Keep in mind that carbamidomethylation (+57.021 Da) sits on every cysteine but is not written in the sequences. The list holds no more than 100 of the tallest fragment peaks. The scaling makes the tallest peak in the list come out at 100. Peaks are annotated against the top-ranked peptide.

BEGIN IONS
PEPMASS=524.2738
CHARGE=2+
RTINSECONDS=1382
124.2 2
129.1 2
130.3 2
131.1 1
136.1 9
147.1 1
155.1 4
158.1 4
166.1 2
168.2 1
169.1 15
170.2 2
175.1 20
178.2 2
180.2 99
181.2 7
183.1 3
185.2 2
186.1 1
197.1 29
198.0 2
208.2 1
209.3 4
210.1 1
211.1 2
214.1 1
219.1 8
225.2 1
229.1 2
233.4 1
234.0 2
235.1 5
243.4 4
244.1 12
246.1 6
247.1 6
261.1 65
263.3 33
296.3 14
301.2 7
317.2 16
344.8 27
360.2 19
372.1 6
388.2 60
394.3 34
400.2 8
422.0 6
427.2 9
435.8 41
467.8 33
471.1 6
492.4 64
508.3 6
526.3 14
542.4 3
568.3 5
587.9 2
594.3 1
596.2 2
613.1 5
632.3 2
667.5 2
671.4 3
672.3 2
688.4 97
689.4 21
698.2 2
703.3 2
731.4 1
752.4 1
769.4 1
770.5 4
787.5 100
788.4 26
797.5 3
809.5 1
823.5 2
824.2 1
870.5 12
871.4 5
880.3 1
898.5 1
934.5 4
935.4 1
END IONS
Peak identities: immonium Y (136.1), y1-NH3 (158.1), y1 (175.1), y2-NH3 (229.1), b2-NH3 (244.1), y2 (246.1), b2 (261.1), y5 2+ (263.3), y3 (317.2), y6 2+ (344.8), b3 (360.2), y4 (388.2), y7 2+ (394.3), y8 2+ (467.8), y5-NH3 (508.3), y6-NH3 (671.4), y6-NH3 isotope (672.3), y6 (688.4), y6 isotope (689.4), y7-NH3 (770.5), y7 (787.5), y7 isotope (788.4), y8 (934.5), y8 isotope (935.4)
Likeliest peptide: LM(+15.99)VYHAAAR, 99%
PTMs: oxidation on M2
Calculated mass: 1046.5331 Da
Explained intensity: 57%
Backbone bonds with an ion: 8 of 8
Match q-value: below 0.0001
From protein: Probable acyl-CoA dehydrogenase fadE25 (MSMEG_1821, A0QTF4)
Protein positions: 306-314
Organism: Mycolicibacterium smegmatis
Order not shown by the fragments: none

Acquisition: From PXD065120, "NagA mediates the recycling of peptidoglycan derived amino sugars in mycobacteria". Organism of origin: Mycolicibacterium smegmatis. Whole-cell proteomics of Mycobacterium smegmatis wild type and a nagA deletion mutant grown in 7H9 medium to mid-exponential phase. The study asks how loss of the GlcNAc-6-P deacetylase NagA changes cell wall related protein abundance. Proteolysis: trypsin. The mass spectrometer used for acquisition was Orbitrap Fusion. Fragment m/z values are accurate only to about 0.5.